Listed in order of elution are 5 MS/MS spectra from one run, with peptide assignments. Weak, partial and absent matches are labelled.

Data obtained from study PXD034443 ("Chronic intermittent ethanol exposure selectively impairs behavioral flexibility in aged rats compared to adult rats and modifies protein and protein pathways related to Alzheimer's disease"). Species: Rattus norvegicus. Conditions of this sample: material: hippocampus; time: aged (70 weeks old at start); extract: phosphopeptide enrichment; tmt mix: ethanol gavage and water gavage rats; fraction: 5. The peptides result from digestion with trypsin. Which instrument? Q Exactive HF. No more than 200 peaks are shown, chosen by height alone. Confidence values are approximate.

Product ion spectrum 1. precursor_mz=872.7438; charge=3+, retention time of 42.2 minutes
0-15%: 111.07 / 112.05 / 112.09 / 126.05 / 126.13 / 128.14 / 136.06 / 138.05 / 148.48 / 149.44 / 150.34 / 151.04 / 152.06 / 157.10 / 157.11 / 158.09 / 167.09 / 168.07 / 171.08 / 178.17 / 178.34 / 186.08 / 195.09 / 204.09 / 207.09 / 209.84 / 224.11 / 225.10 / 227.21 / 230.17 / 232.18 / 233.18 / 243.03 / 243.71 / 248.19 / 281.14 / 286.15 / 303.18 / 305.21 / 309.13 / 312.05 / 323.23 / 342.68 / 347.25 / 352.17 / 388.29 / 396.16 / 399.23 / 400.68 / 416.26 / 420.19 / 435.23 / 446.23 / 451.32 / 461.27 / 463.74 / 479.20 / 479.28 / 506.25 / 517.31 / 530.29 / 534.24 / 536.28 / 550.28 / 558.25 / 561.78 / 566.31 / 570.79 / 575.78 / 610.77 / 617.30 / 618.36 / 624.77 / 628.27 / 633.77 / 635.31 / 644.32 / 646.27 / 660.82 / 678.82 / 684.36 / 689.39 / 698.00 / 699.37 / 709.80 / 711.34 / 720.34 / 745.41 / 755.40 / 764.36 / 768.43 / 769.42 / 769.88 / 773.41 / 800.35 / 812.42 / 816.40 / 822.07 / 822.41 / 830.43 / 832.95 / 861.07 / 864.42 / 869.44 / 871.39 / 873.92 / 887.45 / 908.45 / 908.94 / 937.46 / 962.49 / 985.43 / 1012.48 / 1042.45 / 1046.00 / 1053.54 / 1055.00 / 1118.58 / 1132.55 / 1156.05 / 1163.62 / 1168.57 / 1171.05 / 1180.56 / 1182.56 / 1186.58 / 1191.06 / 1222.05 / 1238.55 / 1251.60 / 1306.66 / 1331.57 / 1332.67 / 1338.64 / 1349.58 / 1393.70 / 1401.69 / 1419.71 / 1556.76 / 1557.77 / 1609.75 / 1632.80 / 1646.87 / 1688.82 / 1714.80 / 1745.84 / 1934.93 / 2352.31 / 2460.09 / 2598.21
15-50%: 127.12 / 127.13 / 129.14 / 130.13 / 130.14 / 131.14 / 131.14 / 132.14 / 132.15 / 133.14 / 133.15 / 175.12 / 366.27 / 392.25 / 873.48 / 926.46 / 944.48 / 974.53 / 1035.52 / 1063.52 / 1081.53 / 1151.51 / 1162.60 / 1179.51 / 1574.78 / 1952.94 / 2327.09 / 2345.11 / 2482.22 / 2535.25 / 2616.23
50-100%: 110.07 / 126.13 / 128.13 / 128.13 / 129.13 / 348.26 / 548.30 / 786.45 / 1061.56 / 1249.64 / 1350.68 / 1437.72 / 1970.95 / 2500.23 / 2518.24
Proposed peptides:
#1 (tmtpro)-SSS(ph)PGAGGGHSTSTSTSPATTLQR: 75%
#2 (tmtpro)-SS(ph)SPGAGGGHSTSTSTSPATTLQR: 20%
From protein: IQ motif and Sec7 domain ArfGEF 2 (Iqsec2, A0A8I6GKX8)
Peak identities under the best match:
110.07	immonium H
111.07	immonium H M+1
112.09	immonium R-NH3
126.13	reporter
126.13	reporter
127.12	reporter
127.13	reporter
128.13	reporter
128.13	reporter
128.14	reporter
129.13	reporter
129.14	reporter
130.13	reporter
130.14	reporter
131.14	reporter
131.14	reporter
132.14	reporter
132.15	reporter
133.14	reporter
133.15	reporter
157.11	y1-H2O+
158.09	y1-NH3+
167.09	int GH-CO
175.12	y1+
195.09	int GH
207.09	int HS-H2O
225.10	int HS
286.15	y2-NH3+
303.18	y2+
305.21	tag ion
309.13	int GGGH
392.25	b1+
399.23	y3-NH3+
416.26	y3+
461.27	b2-H2O+
479.28	b2+
517.31	y4+
548.30	b3-H3PO4+
618.36	y5+
624.77	b11-H2O++
628.27	b3-H2O+
633.77	b11++
635.31	b12-H3PO4++
646.27	b3+
678.82	b13-H3PO4++
689.39	y6+
768.43	y7-H2O+
769.42	y7-NH3+
773.41	b6-H3PO4+
786.45	y7+
800.35	b5+
816.40	y16++
830.43	b7-H3PO4+
864.42	y18-H2O++
887.45	b8-H3PO4+
908.94	y19++
937.46	y20++
944.48	b9-H3PO4+
974.53	y9+
985.43	b8+
1042.45	b9+
1061.56	y10+
1081.53	b10-H3PO4+
1151.51	a10+
1162.60	y11+
1168.57	b11-H3PO4+
1179.51	b10+
1249.64	y12+
1332.67	y13-H2O+
1349.58	b12-H2O+
1350.68	y13+
1419.71	y14-H2O+
1437.72	y14+
1556.76	y15-H2O+
1557.77	y15-H2O+ M+1
1574.78	y15+
1688.82	y17+
1745.84	y18+
1952.94	y21-H2O+
1970.95	y21+
2616.23	precursor+

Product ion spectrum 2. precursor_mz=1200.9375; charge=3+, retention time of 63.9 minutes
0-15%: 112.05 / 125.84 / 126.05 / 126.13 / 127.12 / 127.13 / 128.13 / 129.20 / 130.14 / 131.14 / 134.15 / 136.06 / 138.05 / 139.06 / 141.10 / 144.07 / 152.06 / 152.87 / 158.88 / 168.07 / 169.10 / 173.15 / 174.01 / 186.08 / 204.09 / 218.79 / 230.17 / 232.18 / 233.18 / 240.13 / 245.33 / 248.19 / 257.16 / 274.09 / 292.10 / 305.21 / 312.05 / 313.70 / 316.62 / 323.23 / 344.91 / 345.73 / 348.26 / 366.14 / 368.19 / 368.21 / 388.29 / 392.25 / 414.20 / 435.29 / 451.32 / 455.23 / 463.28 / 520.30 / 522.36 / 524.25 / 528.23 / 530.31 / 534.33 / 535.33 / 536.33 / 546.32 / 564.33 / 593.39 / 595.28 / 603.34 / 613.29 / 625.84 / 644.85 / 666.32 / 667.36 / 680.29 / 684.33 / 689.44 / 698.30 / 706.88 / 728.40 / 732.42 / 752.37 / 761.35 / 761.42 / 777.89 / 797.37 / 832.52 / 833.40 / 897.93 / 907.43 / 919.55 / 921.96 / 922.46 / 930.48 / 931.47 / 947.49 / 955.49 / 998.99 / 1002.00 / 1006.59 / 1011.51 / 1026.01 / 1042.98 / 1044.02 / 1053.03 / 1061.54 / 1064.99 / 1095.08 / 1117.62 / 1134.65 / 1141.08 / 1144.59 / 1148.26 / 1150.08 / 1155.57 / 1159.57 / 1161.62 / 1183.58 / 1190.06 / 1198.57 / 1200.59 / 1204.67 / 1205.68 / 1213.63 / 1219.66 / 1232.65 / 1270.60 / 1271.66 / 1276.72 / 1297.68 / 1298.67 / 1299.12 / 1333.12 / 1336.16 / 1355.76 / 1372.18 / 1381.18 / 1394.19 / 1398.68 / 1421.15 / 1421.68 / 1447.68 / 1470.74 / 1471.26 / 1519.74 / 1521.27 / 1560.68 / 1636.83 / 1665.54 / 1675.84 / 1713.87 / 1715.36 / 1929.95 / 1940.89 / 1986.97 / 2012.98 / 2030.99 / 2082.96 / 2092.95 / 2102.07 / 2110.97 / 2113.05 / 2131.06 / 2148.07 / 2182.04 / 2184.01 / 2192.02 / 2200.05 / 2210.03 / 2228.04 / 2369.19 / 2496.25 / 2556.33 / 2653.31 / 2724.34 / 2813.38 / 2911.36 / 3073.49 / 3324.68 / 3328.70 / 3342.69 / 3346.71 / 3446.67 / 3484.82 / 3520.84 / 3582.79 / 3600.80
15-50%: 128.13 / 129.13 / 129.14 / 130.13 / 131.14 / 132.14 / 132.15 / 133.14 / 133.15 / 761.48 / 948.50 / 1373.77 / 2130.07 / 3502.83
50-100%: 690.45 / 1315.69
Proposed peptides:
#1 (tmtpro)-SATPATDGRATPAT(ph)EESTVPAAQSSAAPAAK(tmtpro): 45%
#2 (tmtpro)-SATPATDGRAT(ph)PATEESTVPAAQSSAAPAAK(tmtpro): 40%
#3 (tmtpro)-SATPATDGRATPATEES(ph)TVPAAQSSAAPAAK(tmtpro): 10%
From protein: CaM kinase-like vesicle-associated protein (Camkv, Q63092)
Peak identities under the best match:
126.13	reporter
127.12	reporter
127.13	reporter
128.13	reporter
128.13	reporter
129.13	reporter
129.14	reporter
130.13	reporter
130.14	reporter
131.14	reporter
131.14	reporter
132.14	reporter
132.15	reporter
133.14	reporter
133.15	reporter
134.15	reporter
141.10	int PA-CO
169.10	int PA
240.13	int PAA
305.21	tag ion
345.73	y4++
368.19	int PAAQ
392.25	b1+
435.29	a2+
451.32	y1+
455.23	int PAAQS
463.28	b2+
522.36	y2+
536.33	a3+
546.32	b3-H2O+
564.33	b3+
593.39	y3+
603.34	y10++
667.36	b11++
690.45	y4+
706.88	b12-H2O++
732.42	b5+
761.48	y5+
832.52	y6+
919.55	y7+
921.96	b16-H3PO4++
930.48	b7-H2O+
948.50	b7+
1006.59	y8+
1064.99	b18++
1117.62	y9-NH3+
1134.65	y9+
1144.59	b9-NH3+
1161.62	b9+
1190.06	b21-NH3++
1198.57	b21++
1205.68	y10+
1232.65	b10+
1276.72	y11+
1315.69	b11-H2O+
1333.12	b24-NH3++
1336.16	b25-H3PO4++
1355.76	y12-H2O+
1373.77	y12+
1447.68	b27-NH3++
1713.87	b15-H3PO4+
1929.95	b17-H3PO4+
1940.89	b16+
2030.99	b18-H3PO4+
2110.97	b18-H2O+
2130.07	b19-H3PO4+
2131.06	b19-H3PO4+ M+1
2200.05	a19+
2210.03	b19-H2O+
2228.04	b19+
2653.31	y24+
2813.38	b27-H3PO4+
2911.36	b27+
3600.80	precursor+

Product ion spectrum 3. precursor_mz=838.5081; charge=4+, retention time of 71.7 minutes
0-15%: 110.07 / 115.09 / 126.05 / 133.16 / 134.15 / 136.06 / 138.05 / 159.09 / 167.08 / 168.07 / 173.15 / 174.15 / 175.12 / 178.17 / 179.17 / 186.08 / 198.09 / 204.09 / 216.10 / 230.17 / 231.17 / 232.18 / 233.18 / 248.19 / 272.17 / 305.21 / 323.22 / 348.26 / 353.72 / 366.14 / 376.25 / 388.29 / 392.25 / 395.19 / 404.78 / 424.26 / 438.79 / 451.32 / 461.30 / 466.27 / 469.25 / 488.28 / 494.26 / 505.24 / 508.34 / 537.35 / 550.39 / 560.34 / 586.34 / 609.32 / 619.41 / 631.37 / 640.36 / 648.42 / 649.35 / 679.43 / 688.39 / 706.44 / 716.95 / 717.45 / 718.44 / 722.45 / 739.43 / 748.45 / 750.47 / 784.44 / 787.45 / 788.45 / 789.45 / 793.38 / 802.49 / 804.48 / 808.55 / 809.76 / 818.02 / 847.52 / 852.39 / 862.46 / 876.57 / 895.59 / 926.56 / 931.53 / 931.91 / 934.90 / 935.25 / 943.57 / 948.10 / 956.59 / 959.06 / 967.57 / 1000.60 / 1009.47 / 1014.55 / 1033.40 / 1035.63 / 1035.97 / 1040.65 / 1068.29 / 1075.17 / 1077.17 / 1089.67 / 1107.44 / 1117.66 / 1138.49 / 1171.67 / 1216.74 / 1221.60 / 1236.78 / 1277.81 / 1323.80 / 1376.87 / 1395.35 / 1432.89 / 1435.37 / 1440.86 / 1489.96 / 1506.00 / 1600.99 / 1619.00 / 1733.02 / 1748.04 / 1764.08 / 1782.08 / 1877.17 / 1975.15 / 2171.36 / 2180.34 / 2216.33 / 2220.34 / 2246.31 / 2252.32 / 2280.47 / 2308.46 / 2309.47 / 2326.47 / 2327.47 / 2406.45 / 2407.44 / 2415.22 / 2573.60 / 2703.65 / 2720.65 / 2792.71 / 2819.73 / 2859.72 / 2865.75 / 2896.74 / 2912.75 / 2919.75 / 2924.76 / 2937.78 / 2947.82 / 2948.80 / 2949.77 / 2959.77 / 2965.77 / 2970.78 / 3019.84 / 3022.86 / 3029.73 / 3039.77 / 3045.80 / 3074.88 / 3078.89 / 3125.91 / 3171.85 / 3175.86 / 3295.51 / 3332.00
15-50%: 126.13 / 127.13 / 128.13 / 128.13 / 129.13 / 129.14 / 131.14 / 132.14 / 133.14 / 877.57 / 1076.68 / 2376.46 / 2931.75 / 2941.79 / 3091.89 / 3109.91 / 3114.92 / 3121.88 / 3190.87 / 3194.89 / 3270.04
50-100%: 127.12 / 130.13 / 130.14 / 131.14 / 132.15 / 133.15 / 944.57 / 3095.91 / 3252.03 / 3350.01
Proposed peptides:
#1 (tmtpro)-AK(tmtpro)S(ph)PVK(tmtpro)EEIK(tmtpro)PPAEVK(tmtpro): 99%
Chemical formula: C119[13C]35H262N25[15N]10O42P
Calculated monoisotopic mass: 3350.0057 Da
From protein: Neurofilament heavy polypeptide (Nefh, P16884)
Order not fixed by the main ion series: P4-V5
Peak identities:
126.13	reporter
127.12	reporter
127.13	reporter
128.13	reporter
128.13	reporter
129.13	reporter
129.14	reporter
130.13	reporter
130.14	reporter
131.14	reporter
131.14	reporter
132.14	reporter
132.15	reporter
133.14	reporter
133.15	reporter
133.16	reporter
134.15	reporter
305.21	tag ion
348.26	a1+
376.25	b1+
395.19	int PPAE
404.78	b2++
424.26	y5++
451.32	y1+
488.28	b3++
494.26	int PPAEV
537.35	b5-H3PO4++
550.39	y2+
586.34	b5++
679.43	y3+
750.47	y4+
802.49	b6++
804.48	int K(tmtpro)EEI
808.55	b2+
818.02	b7-H3PO4++
847.52	y5+
877.57	b3-H3PO4+
926.56	y6-H2O+
931.53	b8++
944.57	y6+
967.57	b15+++
1000.60	int PVK(tmtpro)EEI
1171.67	b5+
1376.87	y7+
1489.96	y8+
1506.00	b6-H3PO4+
1600.99	y9-H2O+
1619.00	y9+
1733.02	b7+
1748.04	y10+
1764.08	b8-H3PO4+
1877.17	b9-H3PO4+
1975.15	b9+
2180.34	y11+
2309.47	b10-H3PO4+
2376.46	y13+
2407.44	b10+
2703.65	b14-H3PO4+

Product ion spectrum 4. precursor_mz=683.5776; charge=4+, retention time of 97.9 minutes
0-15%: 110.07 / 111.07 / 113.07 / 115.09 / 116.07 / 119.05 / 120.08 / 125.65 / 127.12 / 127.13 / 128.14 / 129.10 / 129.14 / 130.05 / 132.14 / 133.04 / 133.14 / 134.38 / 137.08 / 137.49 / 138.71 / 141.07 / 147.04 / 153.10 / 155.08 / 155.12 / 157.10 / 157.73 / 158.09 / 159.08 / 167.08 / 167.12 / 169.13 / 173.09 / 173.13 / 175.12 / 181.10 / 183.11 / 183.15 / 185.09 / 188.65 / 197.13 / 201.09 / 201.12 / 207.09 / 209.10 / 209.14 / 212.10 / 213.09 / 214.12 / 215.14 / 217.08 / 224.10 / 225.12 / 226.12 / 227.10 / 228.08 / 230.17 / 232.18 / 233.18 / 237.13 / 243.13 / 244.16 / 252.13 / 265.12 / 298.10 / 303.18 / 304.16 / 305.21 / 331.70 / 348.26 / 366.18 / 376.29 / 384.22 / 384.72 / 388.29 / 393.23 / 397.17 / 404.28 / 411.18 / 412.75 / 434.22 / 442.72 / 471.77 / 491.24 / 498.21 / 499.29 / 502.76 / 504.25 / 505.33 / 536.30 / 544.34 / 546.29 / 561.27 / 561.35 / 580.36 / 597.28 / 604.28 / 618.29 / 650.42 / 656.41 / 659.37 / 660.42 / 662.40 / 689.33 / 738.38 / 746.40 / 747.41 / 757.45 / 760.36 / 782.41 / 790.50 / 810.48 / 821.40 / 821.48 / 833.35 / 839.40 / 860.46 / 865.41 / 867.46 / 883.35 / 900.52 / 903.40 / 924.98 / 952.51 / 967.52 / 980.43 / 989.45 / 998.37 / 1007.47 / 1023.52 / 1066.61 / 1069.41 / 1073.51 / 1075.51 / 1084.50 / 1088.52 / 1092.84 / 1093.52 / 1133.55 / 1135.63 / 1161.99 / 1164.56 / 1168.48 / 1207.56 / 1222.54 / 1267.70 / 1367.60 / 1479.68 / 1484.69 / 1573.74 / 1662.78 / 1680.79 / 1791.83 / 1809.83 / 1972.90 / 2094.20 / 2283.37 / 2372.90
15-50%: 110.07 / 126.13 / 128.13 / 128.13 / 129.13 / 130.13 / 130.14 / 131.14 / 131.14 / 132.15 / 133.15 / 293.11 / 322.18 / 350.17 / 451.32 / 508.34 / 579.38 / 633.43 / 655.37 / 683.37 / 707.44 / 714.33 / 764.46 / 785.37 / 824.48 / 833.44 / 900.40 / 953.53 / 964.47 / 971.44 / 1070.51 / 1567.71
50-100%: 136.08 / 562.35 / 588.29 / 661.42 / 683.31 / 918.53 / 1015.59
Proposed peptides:
#1 (tmtpro)-VTGVYELSLC(cam)HVADAGS(ph)PGMQR: 99%
Chemical formula: C107[13C]7H185N30[15N]2O39PS2
Calculated monoisotopic mass: 2730.2831 Da
From protein: Kinesin-like protein KIF1A (Kif1a, F1M4A4)
Order not fixed by the main ion series: S8-H11, A15-S17
Peak identities:
110.07	immonium H
111.07	immonium H M+1
126.13	reporter
127.12	reporter
127.13	reporter
128.13	reporter
128.13	reporter
128.14	reporter
129.10	int GV-CO
129.13	reporter
129.14	reporter
130.13	reporter
130.14	reporter
131.14	reporter
131.14	reporter
132.14	reporter
132.15	reporter
133.04	immonium C(cam)
133.14	reporter
133.15	reporter
136.08	immonium Y
137.08	immonium Y M+1
141.07	int TG-H2O
155.08	int PG
157.10	int GV
158.09	y1-NH3+
159.08	int TG
173.13	int LS-CO
175.12	y1+
183.11	int LS-H2O
201.12	int LS
209.14	int HV-CO
215.14	int EL-CO
225.12	int EL-H2O
237.13	int HV
243.13	int EL
265.12	int YE-CO
293.11	int YE
298.10	int C(cam)H
303.18	y2+
305.21	tag ion
376.29	a1+
397.17	int C(cam)HV
404.28	b1+
411.18	int LC(cam)H
434.22	y3+
491.24	y4+
498.21	int SLC(cam)H
505.33	b2+
544.34	b3-H2O+
562.35	b3+
588.29	y5+
604.28	y12-H3PO4++
633.43	a4+
661.42	b4+
714.33	y7-H3PO4+
782.41	b11++
785.37	y8-H3PO4+
824.48	b5+
833.35	y15++
867.46	b13++
883.35	y8+
900.40	y9-H3PO4+
924.98	b14++
953.53	b6+
971.44	y10-H3PO4+
998.37	y9+
1023.52	b17-H3PO4++
1066.61	b7+
1069.41	y10+
1070.51	y11-H3PO4+
1135.63	b8-H2O+
1168.48	y11+
1207.56	y12-H3PO4+
1367.60	y13-H3PO4+
1567.71	y15-H3PO4+
1680.79	y16-H3PO4+
1809.83	y17-H3PO4+
1972.90	y18-H3PO4+

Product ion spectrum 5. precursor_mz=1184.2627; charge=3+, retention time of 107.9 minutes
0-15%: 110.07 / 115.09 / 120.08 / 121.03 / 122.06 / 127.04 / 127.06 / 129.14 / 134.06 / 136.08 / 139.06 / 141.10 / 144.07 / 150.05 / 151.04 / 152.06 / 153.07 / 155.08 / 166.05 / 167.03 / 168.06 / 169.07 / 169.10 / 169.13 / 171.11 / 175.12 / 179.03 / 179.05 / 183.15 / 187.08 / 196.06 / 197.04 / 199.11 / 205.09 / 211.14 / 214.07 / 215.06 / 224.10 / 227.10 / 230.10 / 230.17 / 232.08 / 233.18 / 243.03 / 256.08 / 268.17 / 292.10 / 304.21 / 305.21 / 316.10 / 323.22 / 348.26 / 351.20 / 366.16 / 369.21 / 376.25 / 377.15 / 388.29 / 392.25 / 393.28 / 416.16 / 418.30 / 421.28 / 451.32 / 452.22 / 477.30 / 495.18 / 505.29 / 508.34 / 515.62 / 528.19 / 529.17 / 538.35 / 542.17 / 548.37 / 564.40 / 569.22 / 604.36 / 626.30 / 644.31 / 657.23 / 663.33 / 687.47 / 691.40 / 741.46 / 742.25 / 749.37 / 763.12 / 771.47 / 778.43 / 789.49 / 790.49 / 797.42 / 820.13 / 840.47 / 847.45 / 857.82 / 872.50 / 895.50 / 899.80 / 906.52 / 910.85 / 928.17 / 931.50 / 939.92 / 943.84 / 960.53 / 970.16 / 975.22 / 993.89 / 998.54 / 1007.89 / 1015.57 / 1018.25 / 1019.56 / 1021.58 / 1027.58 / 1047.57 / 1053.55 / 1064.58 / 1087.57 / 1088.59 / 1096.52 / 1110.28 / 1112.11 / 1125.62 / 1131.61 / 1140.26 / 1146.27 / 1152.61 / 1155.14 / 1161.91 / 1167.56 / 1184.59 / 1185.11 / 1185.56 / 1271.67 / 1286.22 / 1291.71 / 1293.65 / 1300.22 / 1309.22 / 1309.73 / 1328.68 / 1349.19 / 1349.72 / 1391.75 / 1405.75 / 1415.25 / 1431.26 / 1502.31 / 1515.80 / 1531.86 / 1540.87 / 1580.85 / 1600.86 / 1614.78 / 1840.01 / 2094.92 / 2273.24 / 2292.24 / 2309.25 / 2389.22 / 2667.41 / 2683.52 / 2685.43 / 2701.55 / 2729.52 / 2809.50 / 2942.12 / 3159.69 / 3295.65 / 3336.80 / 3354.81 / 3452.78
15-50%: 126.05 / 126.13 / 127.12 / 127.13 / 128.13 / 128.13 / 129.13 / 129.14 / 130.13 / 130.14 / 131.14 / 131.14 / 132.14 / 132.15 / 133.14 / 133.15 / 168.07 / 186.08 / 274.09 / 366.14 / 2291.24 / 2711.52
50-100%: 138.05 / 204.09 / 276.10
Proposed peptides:
#1 (tmtpro)-AEVSSS(ph)IYFHK(tmtpro)PRES(ph)PPLLPLGTPC(cam): 80%
#2 (tmtpro)-AEVSSS(ph)IY(ph)FHK(tmtpro)PRESPPLLPLGTPC(cam): 10%
From protein: G-protein coupled receptor 37-like 1 (Gpr37l1, Q9QYC5)
Peak identities under the best match:
110.07	immonium H
120.08	immonium F
126.13	reporter
127.12	reporter
127.13	reporter
128.13	reporter
128.13	reporter
129.13	reporter
129.14	reporter
129.14	reporter
130.13	reporter
130.14	reporter
131.14	reporter
131.14	reporter
132.14	reporter
132.15	reporter
133.14	reporter
133.15	reporter
136.08	immonium Y
179.05	y1+
268.17	int PLG
276.10	y2+
305.21	tag ion
348.26	a1+
369.21	int PLGT
376.25	b1+
377.15	y3+
416.16	y4-H2O+
421.28	int PPLL
477.30	a2+
505.29	b2+
604.36	b3+
626.30	y6-H2O+
644.31	y6+
691.40	b4+
778.43	b5+
847.45	b6-H3PO4+
960.53	b7-H3PO4+
1064.58	y10+
1087.57	b13-NH3++
1515.80	y14-H3PO4+
1840.01	b11-H3PO4+
2389.22	b15-H3PO4+
2809.50	b19-H3PO4+